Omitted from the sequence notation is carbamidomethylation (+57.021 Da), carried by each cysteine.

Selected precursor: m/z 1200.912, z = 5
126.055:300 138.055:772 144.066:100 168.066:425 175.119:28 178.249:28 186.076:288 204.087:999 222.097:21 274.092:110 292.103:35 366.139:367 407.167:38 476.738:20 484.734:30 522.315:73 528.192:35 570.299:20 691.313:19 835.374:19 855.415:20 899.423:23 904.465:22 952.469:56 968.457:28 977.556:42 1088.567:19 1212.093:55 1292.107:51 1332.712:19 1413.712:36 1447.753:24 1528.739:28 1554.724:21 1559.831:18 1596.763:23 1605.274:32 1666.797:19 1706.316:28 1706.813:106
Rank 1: unassigned

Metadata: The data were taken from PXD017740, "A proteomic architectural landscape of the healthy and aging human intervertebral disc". Sampled organism(s): Homo sapiens. Experimental condition: material: intervertebral disc; extract: 4M guanidine hydrochloride extract, tryptic peptides; fraction: high pH reversed-phase fraction 2. The proteins underwent trypsin digestion. The peptide ions were fragmented by HCD; the mass spectrometer was Orbitrap Fusion Lumos.